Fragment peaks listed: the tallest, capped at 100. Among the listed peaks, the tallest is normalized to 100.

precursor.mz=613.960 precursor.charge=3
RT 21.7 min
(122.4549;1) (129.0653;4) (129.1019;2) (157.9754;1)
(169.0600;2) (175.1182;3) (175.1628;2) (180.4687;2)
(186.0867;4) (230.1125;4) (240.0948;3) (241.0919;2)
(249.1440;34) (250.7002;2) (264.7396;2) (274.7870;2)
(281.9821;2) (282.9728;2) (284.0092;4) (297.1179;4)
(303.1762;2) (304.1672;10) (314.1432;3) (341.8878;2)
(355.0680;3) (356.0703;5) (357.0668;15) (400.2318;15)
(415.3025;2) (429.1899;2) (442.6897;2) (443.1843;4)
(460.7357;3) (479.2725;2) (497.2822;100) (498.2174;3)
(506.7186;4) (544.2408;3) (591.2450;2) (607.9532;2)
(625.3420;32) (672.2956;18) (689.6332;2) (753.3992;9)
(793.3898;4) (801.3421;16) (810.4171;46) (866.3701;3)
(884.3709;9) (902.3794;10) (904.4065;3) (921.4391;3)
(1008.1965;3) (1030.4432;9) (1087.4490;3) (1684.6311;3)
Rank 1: KENQGDETQGQQPPQR
Est. probability: 90%
Modified residues: none; Formula: C73H118N26O30; Monoisotopic mass: 1838.8507 Da; Matched intensity: 78%; Species: Homo sapiens; Observed mass: 1838.858 Da; Order taken from the database: K1-D6
Fragment matches:
497.2822 → y4
810.4171 → y7
249.1440 → y4^2+
625.3420 → y5
672.2956 → b6
801.3421 → b7
400.2318 → y3
902.3794 → b8
753.3992 → y6
884.3709 → b8-H2O
1030.4432 → b9
506.7186 → b9-H2O^2+
186.0867 → int. QG
443.1843 → b8-NH3^2+
230.1125 → int. TQ
793.3898 → y7-NH3
544.2408 → b10^2+
1087.4490 → b10
314.1432 → int. QGQ
175.1182 → y1
921.4391 → y8-NH3
442.6897 → b8-H2O^2+
607.9532 → parent-H2O^3+
479.2725 → y4-H2O
303.1762 → y2

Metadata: This one is from Homo sapiens. For these spectra the fragmentation method was HCD.